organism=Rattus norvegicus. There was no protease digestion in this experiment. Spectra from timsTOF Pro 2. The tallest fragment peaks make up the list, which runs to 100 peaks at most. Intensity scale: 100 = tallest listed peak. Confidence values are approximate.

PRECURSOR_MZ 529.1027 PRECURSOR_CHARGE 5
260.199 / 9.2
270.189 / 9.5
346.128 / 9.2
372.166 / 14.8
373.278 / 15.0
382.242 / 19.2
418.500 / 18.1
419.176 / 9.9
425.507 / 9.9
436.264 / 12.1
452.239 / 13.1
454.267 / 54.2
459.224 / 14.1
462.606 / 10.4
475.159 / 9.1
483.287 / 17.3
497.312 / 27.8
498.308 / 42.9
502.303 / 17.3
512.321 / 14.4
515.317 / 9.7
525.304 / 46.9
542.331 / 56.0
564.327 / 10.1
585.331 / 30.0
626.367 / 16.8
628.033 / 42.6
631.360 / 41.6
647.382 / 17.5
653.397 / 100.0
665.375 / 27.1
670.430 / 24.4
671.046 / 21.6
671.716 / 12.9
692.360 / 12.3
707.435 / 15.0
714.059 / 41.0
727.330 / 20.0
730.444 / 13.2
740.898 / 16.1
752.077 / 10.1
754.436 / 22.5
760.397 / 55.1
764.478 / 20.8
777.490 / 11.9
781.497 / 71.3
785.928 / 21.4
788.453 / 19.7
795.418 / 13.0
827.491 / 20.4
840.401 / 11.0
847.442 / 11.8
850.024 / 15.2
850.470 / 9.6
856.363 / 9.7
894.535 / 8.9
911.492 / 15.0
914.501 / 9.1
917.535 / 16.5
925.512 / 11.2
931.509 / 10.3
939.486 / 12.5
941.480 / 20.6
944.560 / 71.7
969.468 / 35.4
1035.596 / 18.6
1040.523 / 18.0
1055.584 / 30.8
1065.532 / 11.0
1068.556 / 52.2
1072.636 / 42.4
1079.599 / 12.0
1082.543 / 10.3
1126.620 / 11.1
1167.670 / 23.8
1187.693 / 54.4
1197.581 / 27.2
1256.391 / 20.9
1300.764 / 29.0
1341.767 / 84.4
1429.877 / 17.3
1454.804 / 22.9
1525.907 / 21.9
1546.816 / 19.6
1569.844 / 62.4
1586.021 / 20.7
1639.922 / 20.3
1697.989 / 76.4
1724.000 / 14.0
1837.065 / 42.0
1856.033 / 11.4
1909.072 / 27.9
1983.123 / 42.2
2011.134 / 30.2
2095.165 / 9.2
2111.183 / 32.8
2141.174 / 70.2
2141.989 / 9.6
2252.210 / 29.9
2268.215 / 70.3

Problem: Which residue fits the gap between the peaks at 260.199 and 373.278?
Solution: The residue matching the gap of 113.079 is leucine or isoleucine (L/I), residue mass 113.084.

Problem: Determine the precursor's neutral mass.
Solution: Neutral mass = 5 × (m/z − 1.00728) = 2640.477 Da.

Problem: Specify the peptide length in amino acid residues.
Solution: A total of 22 residues.

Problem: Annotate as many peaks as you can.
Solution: 260.20 [y2] | 373.28 [y3] | 502.30 [y4] | 631.36 [y5] | 760.40 [y6] | 847.44 [y7] | 1341.77 [y11] | 1454.80 [y12] | 1569.84 [y13] | 270.19 [b2] | 454.27 [b4] | 525.30 [b5] | 653.40 [b6] | 781.50 [b7] | 944.56 [b8] | 1072.64 [b9] | 1187.69 [b10] | 1300.76 [b11] | 707.44 [b12 2+] | 1697.99 [b14] | 628.03 [b16 3+] | 2011.13 [b17] | 671.05 [b17 3+] | 714.06 [b18 3+] | 436.26 [b4-H2O] | 764.48 [b7-NH3] | 382.24 [b7-H2O 2+] | 585.33 [b10-H2O 2+] | 2252.21 [b19-NH3] | 1126.62 [b19-NH3 2+] | 497.31 [a5] | 1983.12 [a17] | 475.16 [int SEEE] | 512.32 [int PSAKK]

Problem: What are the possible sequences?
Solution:
- RIPSAKKYKDIIRQPSEEEIIK [almost certain]

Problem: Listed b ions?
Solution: b2, b4, b5, b6, b7, b8, b9, b10, b11, b12, b14, b16, b17 and b18.

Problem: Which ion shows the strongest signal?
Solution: Peak at m/z 653.397, assigned b6: the first 6 residues (RIPSAK), charge 1+.

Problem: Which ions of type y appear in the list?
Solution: y2, y3, y4, y5, y6, y7, y11, y12 and y13.

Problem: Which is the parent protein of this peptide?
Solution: Astrocytic phosphoprotein PEA-15 (Pea15, Q5U318), residues 101 to 122.